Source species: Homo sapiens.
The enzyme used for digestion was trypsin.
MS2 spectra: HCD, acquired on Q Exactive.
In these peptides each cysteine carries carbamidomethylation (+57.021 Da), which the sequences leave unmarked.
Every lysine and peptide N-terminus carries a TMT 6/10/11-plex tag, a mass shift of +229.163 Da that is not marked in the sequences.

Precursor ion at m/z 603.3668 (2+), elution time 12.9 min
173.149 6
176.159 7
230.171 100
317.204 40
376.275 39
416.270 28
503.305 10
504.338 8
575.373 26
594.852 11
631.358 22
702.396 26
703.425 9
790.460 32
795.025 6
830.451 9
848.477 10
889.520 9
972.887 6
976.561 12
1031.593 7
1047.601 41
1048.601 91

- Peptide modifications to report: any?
  No modifications to list.

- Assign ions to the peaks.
  376.275 y1, 504.338 y2, 575.373 y3, 703.425 y4, 790.460 y5, 889.520 y6, 317.204 b1, 416.270 b2, 503.305 b3, 631.358 b4, 702.396 b5, 830.451 b6, 594.852 parent-NH3^2, 230.171 whole tag

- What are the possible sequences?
  1) SVSQAQK (99%)

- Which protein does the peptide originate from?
  Large ribosomal subunit protein uL6 (RPL9, P32969), residues 135 to 141.

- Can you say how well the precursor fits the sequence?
  The m/z should be 603.3663 in theory, so the error is +0.8 ppm.

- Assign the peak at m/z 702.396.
  The peak at m/z 702.396 belongs to b5, i.e. the first 5 residues (SVSQA), charge 1+.